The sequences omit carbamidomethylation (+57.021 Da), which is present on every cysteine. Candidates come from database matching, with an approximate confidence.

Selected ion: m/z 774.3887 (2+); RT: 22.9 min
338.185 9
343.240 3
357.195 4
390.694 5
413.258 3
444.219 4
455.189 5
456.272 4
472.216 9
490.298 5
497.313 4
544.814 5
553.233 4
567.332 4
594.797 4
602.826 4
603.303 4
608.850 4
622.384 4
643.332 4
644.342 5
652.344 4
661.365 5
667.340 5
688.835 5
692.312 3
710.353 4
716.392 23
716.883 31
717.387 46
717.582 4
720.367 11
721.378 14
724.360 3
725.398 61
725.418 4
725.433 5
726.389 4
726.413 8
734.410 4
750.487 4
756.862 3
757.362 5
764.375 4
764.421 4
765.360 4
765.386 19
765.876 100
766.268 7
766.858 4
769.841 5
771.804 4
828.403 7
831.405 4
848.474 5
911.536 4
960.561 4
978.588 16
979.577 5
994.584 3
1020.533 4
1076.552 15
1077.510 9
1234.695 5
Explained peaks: y3 = 343.240 | y6 = 720.367 | y7 = 848.474 | y9 = 1076.552 | y12++ = 710.353 | b4 = 472.216 | b7 = 828.403 | y6-H3PO4 = 622.384 | y7-H3PO4 = 750.487 | y9-H3PO4 = 978.588 | y11-H3PO4 = 1234.695 | y12-H3PO4++ = 661.365 | b4-NH3 = 455.189 | b9-H2O = 1020.533 | b12-H3PO4++ = 652.344 | a4 = 444.219 | p-H3PO4++ = 725.398 | p-H2O++ = 765.386 | p-NH3++ = 765.876 | internal PMK = 357.195 | internal PMKPI = 567.332
Interpretation: QSQQPMKPIS(ph)PVK
Match confidence: 0.99
Mods: phosphorylation on S10
Chemical formula: C64H111N18O22PS
Calculated monoisotopic mass: 1546.7579 Da
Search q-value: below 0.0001
Species: Homo sapiens

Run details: Sample from Homo sapiens. Conditions of this sample: strain: HEK293T; material: cell lysate; extract: TiO2 phosphopeptide enrichment. Protein cleavage by trypsin.